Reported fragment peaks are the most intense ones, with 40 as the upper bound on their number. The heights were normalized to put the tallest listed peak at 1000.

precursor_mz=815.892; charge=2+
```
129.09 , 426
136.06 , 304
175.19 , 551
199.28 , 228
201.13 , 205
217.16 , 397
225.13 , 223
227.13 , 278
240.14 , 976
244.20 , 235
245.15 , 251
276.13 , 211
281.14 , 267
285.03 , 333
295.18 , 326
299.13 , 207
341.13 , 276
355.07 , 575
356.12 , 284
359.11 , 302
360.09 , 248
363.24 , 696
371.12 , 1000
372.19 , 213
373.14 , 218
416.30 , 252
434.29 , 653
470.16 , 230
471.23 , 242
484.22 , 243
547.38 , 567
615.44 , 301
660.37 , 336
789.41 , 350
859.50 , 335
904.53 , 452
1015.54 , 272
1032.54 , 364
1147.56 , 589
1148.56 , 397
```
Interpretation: (-nh3)-QQMLDQDELLASTR
Assignment confidence: 99%
Next best: n/a
Chemical formula: C67H111N19O26S
Share of listed intensity explained: 55%
Organism: Mus musculus
Assignments: y1 (175.19), b2 (240.14), y2 (276.13), y3 (363.24), b3 (371.12), b3 13C (372.19), y4-H2O (416.30), y4 (434.29), b4 (484.22), y5 (547.38), y6 (660.37), y7 (789.41), y8 (904.53), y9-NH3 (1015.54), y9 (1032.54), y10 (1147.56), y10 13C (1148.56)

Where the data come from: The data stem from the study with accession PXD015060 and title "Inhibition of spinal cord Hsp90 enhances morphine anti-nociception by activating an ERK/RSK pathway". The sample was prepared from Mus musculus. Experimental condition: material: spinal cord lysate; extract: SDS-PAGE gel slice, in-gel trypsin digest. Spectra from Orbitrap Fusion Lumos. Fragment tolerance: 0.5 m/z.